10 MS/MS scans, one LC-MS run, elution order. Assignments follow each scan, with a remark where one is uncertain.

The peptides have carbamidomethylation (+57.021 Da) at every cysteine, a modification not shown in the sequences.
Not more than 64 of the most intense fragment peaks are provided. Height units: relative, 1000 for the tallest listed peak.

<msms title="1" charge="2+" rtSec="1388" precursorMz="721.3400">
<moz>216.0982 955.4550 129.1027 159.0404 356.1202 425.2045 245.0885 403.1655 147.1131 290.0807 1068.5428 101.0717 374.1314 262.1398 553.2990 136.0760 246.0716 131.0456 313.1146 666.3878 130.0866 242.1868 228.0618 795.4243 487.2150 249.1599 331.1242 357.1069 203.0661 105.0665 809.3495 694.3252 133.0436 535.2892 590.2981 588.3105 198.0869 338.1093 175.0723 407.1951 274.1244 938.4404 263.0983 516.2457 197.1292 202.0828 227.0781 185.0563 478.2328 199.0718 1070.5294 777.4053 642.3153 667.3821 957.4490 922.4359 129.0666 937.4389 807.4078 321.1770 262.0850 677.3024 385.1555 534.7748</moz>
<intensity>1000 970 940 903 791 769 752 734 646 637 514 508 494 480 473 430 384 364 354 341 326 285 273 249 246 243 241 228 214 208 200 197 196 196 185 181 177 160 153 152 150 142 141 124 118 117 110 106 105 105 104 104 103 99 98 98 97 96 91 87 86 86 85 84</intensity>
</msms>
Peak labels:
| m/z | ion |
|---|---|
| 147.1131 | y1 |
| 262.1398 | y2 |
| 425.2045 | y3 |
| 553.2990 | y4 |
| 666.3878 | y5 |
| 795.4243 | y6 |
| 955.4550 | y7 |
| 478.2328 | y7++ |
| 1068.5428 | y8 |
| 534.7748 | y8++ |
| 642.3153 | y10++ |
| 159.0404 | b1 |
| 246.0716 | b2 |
| 374.1314 | b3 |
| 487.2150 | b4 |
| 129.1027 | y1-H2O |
| 130.0866 | y1-NH3 |
| 407.1951 | y3-H2O |
| 535.2892 | y4-H2O |
| 937.4389 | y7-H2O |
| 228.0618 | b2-H2O |
| 356.1202 | b3-H2O |
| 357.1069 | b3-NH3 |
| 131.0456 | a1 |
| 198.0869 | SQ-H2O internal |
| 216.0982 | SQ internal |
| 242.1868 | LK internal |
| 262.0850 | CE-CO internal |
| 274.1244 | IC internal |
| 290.0807 | CE internal |
| 385.1555 | ICE-H2O internal |
| 403.1655 | ICE internal |
| 516.2457 | ICEL internal |
| 101.0717 | imm. Q |
| 133.0436 | imm. C(cam) |
| 136.0760 | imm. Y |
Ranking:
1. [Carbamyl]-DSQICELKYDK (0.90)
Bonds covered: 10 of 10
Taxon: Homo sapiens

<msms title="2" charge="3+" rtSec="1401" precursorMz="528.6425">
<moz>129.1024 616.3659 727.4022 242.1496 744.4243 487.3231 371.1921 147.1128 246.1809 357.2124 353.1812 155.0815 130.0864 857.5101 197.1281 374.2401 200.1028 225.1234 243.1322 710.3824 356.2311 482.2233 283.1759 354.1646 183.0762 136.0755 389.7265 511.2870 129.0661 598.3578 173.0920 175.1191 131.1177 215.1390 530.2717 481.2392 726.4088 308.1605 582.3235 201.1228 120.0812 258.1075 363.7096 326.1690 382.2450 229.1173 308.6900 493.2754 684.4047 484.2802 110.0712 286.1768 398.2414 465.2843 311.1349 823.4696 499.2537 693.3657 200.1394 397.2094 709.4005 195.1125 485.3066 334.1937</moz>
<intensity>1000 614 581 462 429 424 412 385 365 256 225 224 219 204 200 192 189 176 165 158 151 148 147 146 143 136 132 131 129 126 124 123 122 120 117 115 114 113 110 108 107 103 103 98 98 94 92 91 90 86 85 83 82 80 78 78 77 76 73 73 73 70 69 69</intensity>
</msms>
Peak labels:
| m/z | ion |
|---|---|
| 147.1128 | y1 |
| 246.1809 | y2 |
| 374.2401 | y3 |
| 487.3231 | y4 |
| 616.3659 | y5 |
| 308.6900 | y5++ |
| 744.4243 | y6 |
| 857.5101 | y7 |
| 200.1394 | b3++ |
| 727.4022 | b6 |
| 129.1024 | y1-H2O |
| 130.0864 | y1-NH3 |
| 356.2311 | y3-H2O |
| 357.2124 | y3-NH3 |
| 598.3578 | y5-H2O |
| 726.4088 | y6-H2O |
| 363.7096 | y6-H2O++ |
| 484.2802 | y8-H2O++ |
| 283.1759 | b2-NH3 |
| 382.2450 | b3-NH3 |
| 511.2870 | b4-NH3 |
| 582.3235 | b5-NH3 |
| 709.4005 | b6-H2O |
| 710.3824 | b6-NH3 |
| 823.4696 | b7-NH3 |
| 200.1028 | AQ internal |
| 201.1228 | VE-CO internal |
| 215.1390 | EL-CO internal |
| 225.1234 | EL-H2O internal |
| 229.1173 | VE internal |
| 242.1496 | QL internal |
| 243.1322 | EL internal |
| 258.1075 | QE internal |
| 353.1812 | LQE-H2O internal |
| 371.1921 | LQE internal |
| 499.2537 | QLQE internal |
Ranking:
1. [Carbamyl]-KKVEAQLQELQVK (0.99)
Bonds covered: 8 of 12
Taxon: Homo sapiens

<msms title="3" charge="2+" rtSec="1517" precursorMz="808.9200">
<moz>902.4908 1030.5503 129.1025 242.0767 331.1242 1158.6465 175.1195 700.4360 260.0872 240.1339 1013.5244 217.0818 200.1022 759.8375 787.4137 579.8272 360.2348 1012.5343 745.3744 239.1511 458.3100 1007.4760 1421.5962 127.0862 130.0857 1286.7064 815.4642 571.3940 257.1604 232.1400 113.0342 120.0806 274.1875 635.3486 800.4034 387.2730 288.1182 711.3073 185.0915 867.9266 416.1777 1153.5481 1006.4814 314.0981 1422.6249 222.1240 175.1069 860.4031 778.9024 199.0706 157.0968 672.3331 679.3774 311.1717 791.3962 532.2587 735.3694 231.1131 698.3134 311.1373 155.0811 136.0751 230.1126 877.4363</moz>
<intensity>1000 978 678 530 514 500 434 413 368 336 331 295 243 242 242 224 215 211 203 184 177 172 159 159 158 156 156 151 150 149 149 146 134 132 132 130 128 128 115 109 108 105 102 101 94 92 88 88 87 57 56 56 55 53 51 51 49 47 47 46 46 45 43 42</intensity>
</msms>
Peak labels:
| m/z | ion |
|---|---|
| 175.1195 | y1 |
| 274.1875 | y2 |
| 387.2730 | y3 |
| 458.3100 | y4 |
| 571.3940 | y5 |
| 700.4360 | y6 |
| 815.4642 | y7 |
| 902.4908 | y8 |
| 1030.5503 | y9 |
| 1158.6465 | y10 |
| 579.8272 | y10++ |
| 1286.7064 | y11 |
| 679.3774 | y12++ |
| 260.0872 | b2 |
| 331.1242 | b3 |
| 672.3331 | b12++ |
| 257.1604 | y2-NH3 |
| 1012.5343 | y9-H2O |
| 1013.5244 | y9-NH3 |
| 635.3486 | y11-NH3++ |
| 242.0767 | b2-H2O |
| 698.3134 | b6-NH3 |
| 800.4034 | prec-NH3++ |
| 200.1022 | AQ internal |
Ranking:
1. [Carbamyl]-SEAQKQSDELALVR (0.90)
Bonds covered: 12 of 13
Taxon: Homo sapiens

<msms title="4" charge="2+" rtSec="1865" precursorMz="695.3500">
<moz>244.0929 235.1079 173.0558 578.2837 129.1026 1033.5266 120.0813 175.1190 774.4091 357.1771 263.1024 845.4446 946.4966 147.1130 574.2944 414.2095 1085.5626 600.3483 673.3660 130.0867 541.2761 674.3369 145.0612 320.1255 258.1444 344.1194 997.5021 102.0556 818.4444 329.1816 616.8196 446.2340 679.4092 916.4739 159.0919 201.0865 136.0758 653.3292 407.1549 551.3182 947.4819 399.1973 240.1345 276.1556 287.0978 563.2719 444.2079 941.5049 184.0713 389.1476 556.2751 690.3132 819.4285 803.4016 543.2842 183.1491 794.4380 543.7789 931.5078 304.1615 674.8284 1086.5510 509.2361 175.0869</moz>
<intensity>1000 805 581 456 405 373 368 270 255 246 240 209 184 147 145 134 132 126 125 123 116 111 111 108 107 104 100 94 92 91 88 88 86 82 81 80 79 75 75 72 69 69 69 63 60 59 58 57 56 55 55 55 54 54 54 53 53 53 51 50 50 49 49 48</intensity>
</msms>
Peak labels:
| m/z | ion |
|---|---|
| 175.1190 | y1 |
| 304.1615 | y2 |
| 446.2340 | y4 |
| 574.2944 | y5 |
| 673.3660 | y6 |
| 774.4091 | y7 |
| 845.4446 | y8 |
| 946.4966 | y9 |
| 1033.5266 | y10 |
| 173.0558 | b1 |
| 244.0929 | b2 |
| 357.1771 | b3 |
| 444.2079 | b4 |
| 1086.5510 | b11 |
| 997.5021 | b10-H2O |
| 145.0612 | a1 |
| 329.1816 | a3 |
| 201.0865 | AE internal |
| 102.0556 | imm. E |
Ranking:
1. [Carbamyl]-EALSTATVQAAER (0.99)
Bonds covered: 11 of 12
Taxon: Homo sapiens

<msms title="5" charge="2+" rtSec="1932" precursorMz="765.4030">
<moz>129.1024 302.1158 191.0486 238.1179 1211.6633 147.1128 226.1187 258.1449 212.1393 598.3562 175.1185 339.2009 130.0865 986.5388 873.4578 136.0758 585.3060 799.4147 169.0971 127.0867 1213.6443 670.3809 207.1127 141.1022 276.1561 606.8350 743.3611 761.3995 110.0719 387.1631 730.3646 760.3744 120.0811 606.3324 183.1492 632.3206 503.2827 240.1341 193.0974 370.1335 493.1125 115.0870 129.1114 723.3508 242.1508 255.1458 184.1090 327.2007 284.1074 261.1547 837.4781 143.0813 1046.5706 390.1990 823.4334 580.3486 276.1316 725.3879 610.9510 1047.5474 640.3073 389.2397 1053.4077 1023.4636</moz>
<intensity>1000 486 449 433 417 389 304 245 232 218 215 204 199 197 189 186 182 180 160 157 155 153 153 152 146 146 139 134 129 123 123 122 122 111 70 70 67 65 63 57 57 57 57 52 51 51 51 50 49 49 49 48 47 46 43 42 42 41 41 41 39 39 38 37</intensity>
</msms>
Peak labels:
| m/z | ion |
|---|---|
| 147.1128 | y1 |
| 276.1561 | y2 |
| 389.2397 | y3 |
| 503.2827 | y4 |
| 632.3206 | y5 |
| 760.3744 | y6 |
| 873.4578 | y7 |
| 986.5388 | y8 |
| 1211.6633 | y10 |
| 606.3324 | y10++ |
| 670.3809 | y11++ |
| 191.0486 | b1 |
| 129.1024 | y1-H2O |
| 130.0865 | y1-NH3 |
| 258.1449 | y2-H2O |
| 743.3611 | y6-NH3 |
| 255.1458 | b2-CH4SO |
| 302.1158 | b2-NH3 |
| 640.3073 | b5-NH3 |
| 339.2009 | PQL internal |
| 580.3486 | PQLLQ internal |
| 606.8350 | y10++ 13C |
Ranking:
1. [Carbamyl]-M[Oxidation]KPQLLQENLEK (0.99)
Bonds covered: 10 of 11
Taxon: Homo sapiens

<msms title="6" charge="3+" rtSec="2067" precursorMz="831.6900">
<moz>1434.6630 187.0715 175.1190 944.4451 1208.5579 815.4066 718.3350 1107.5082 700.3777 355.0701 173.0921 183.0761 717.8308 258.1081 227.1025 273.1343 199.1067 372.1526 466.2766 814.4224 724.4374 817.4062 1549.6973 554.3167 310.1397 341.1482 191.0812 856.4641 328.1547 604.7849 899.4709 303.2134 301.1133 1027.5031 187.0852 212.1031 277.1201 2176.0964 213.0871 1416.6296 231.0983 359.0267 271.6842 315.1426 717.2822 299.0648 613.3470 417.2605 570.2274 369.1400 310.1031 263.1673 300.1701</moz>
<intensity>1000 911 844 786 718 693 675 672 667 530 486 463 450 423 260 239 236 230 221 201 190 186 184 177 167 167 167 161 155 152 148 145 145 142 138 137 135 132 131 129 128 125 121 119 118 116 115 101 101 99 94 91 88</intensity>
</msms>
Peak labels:
| m/z | ion |
|---|---|
| 175.1190 | y1 |
| 303.2134 | y2 |
| 466.2766 | y3 |
| 613.3470 | y4 |
| 700.3777 | y5 |
| 815.4066 | y6 |
| 944.4451 | y7 |
| 1107.5082 | y8 |
| 1208.5579 | y9 |
| 604.7849 | y9++ |
| 1434.6630 | y11 |
| 717.8308 | y11++ |
| 1549.6973 | y12 |
| 258.1081 | b3 |
| 1416.6296 | y11-H2O |
| 183.0761 | b2-H2O |
| 369.1400 | b4-H2O |
| 173.0921 | a2 |
| 187.0715 | GE internal |
| 199.1067 | PE-CO internal |
| 213.0871 | N[Deamidated]P internal |
| 227.1025 | PE internal |
| 231.0983 | ET internal |
| 301.1133 | GEN internal |
| 315.1426 | WQ internal |
| 372.1526 | AGEN internal |
| 718.3350 | y11++ 13C |
Ranking:
1. EAGENWQEN[Deamidated]PETYEDSFYKR (0.50)
2. EAGEN[Deamidated]WQENPETYEDSFYKR (0.20)
3. EAGENWQ[Deamidated]ENPETYEDSFYKR (0.15)
4. EAGENWQENPETYEDSFYKR with an M+1 precursor (0.10)
Taxon: Homo sapiens

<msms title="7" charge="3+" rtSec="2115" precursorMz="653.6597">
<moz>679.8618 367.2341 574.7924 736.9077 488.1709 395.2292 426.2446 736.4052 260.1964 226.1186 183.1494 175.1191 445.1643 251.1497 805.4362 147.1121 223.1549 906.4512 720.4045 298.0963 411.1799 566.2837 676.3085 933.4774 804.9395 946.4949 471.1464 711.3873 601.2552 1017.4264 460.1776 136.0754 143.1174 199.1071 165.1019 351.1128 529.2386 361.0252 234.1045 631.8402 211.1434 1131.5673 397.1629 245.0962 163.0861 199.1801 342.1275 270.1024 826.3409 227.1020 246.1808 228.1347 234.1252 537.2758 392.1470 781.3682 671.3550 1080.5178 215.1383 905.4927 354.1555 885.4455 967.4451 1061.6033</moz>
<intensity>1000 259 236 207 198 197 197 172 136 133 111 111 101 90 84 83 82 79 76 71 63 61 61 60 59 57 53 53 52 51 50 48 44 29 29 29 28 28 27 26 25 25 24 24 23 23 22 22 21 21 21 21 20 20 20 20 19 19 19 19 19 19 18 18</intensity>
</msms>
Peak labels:
| m/z | ion |
|---|---|
| 175.1191 | y1 |
| 165.1019 | y3++ |
| 426.2446 | y4 |
| 711.3873 | y6 |
| 574.7924 | y10++ |
| 679.8618 | y12++ |
| 736.4052 | y13++ |
| 804.9395 | y14++ |
| 351.1128 | b2 |
| 488.1709 | b3 |
| 601.2552 | b4 |
| 537.2758 | y5-H2O |
| 906.4512 | y8-NH3 |
| 1131.5673 | y10-NH3 |
| 566.2837 | y10-NH3++ |
| 671.3550 | y12-NH3++ |
| 163.0861 | a1 |
| 460.1776 | a3 |
| 183.1494 | LP-CO internal |
| 199.1071 | EP-CO internal |
| 211.1434 | LP internal |
| 223.1549 | HL-CO internal |
| 226.1186 | PQ internal |
| 227.1020 | EP internal |
| 251.1497 | HL internal |
| 270.1024 | CH-CO internal |
| 298.0963 | CH internal |
| 411.1799 | CHL internal |
| 736.9077 | y13++ 13C |
| 805.4362 | y14++ 13C |
Ranking:
1. [Carbamyl]-FCHLPIPQPDREPPGR (0.99)
Bonds covered: 8 of 15
Taxon: Homo sapiens

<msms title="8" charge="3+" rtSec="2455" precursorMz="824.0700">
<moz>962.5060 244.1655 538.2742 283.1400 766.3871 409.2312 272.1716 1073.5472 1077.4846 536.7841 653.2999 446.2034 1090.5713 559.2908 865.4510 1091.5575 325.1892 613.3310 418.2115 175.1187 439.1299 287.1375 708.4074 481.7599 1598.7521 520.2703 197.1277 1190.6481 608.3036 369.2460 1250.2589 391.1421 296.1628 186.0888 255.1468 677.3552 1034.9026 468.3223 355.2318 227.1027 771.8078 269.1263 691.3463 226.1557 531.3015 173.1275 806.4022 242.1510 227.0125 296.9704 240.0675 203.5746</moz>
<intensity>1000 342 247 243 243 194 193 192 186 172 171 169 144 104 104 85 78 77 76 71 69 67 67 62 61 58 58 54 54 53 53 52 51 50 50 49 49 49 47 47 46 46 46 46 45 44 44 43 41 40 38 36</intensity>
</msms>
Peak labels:
| m/z | ion |
|---|---|
| 175.1187 | y1 |
| 272.1716 | y2 |
| 409.2312 | y3 |
| 538.2742 | y4 |
| 653.2999 | y5 |
| 766.3871 | y6 |
| 865.4510 | y7 |
| 962.5060 | y8 |
| 481.7599 | y8++ |
| 1090.5713 | y9 |
| 186.0888 | b2 |
| 283.1400 | b3 |
| 520.2703 | y4-H2O |
| 1073.5472 | y9-NH3 |
| 536.7841 | y9-H2O++ |
| 255.1468 | a3 |
| 197.1277 | PV internal |
| 242.1510 | IQ internal |
| 325.1892 | VQP internal |
| 446.2034 | PGQY internal |
| 559.2908 | PGQYI internal |
| 691.3463 | PVLDEH internal |
Ranking:
1. NAPGQYIQCFTVQPVLDEHPR with an M+1 precursor (0.85)
2. other (0.15)
Bonds covered: 11 of 20
Taxon: Homo sapiens

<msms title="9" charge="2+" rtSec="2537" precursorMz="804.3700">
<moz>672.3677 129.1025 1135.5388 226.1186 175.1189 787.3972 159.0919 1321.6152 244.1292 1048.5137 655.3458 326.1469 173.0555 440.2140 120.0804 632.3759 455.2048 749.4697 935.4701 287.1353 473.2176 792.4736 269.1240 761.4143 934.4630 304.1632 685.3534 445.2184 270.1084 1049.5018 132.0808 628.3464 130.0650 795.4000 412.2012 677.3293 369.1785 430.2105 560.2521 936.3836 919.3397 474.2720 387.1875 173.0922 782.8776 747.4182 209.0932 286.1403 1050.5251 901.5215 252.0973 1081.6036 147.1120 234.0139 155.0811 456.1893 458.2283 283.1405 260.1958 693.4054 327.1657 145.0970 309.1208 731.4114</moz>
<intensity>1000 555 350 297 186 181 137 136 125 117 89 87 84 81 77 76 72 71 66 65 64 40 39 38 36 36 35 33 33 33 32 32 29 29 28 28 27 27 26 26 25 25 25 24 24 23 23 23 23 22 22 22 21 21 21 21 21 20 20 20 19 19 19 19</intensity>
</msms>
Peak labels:
| m/z | ion |
|---|---|
| 175.1189 | y1 |
| 304.1632 | y2 |
| 474.2720 | y4 |
| 672.3677 | y6 |
| 787.3972 | y7 |
| 934.4630 | y8 |
| 1048.5137 | y9 |
| 1135.5388 | y10 |
| 1321.6152 | y11 |
| 287.1353 | b2 |
| 473.2176 | b3 |
| 560.2521 | b4 |
| 936.3836 | b7 |
| 655.3458 | y6-NH3 |
| 269.1240 | b2-H2O |
| 270.1084 | b2-NH3 |
| 455.2048 | b3-H2O |
| 456.1893 | b3-NH3 |
| 445.2184 | a3 |
| 120.0804 | imm. F |
| 159.0919 | imm. W |
Ranking:
1. [Carbamyl]-DKWSNFDPTGLER (0.90)
Bonds covered: 9 of 12

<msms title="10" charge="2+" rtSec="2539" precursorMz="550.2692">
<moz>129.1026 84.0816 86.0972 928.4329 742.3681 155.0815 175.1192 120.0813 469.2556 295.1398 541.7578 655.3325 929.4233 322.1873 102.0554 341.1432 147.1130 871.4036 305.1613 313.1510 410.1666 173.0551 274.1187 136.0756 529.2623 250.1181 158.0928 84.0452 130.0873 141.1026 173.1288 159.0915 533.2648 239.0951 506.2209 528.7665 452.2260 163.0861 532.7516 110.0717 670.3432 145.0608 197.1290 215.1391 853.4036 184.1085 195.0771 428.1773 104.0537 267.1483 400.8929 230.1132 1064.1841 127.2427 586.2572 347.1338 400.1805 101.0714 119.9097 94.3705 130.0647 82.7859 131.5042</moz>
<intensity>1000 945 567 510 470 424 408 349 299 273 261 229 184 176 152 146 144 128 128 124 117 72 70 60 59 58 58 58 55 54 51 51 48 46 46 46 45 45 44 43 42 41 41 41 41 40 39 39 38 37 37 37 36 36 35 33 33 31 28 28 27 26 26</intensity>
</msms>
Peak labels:
| m/z | ion |
|---|---|
| 175.1192 | y1 |
| 322.1873 | y2 |
| 469.2556 | y3 |
| 655.3325 | y4 |
| 742.3681 | y5 |
| 871.4036 | y6 |
| 928.4329 | y7 |
| 158.0928 | y1-NH3 |
| 305.1613 | y2-NH3 |
| 452.2260 | y3-NH3 |
| 853.4036 | y6-H2O |
| 341.1432 | b3-NH3 |
| 428.1773 | b4-NH3 |
| 541.7578 | prec-NH3++ |
| 84.0452 | imm. E-H2O |
| 84.0816 | imm. K-NH3 |
| 102.0554 | imm. E |
| 120.0813 | imm. F |
| 159.0915 | imm. W |
Ranking:
1. [Carbamyl]-KGESWFFR (0.99)
Bonds covered: 7 of 7
Taxon: Homo sapiens

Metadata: The sample comes from Homo sapiens. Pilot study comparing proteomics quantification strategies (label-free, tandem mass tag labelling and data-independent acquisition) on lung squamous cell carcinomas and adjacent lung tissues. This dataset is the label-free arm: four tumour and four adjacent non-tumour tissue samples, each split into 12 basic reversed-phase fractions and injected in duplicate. The sample: material: lung tissue; clinical group: lung squamous cell carcinoma tumor; method: label-free LC-MS/MS, Q Exactive, basic reversed-phase fractionation; fraction: bRPLC fraction 01. Proteins were cut into peptides with trypsin. Fragmentation by HCD.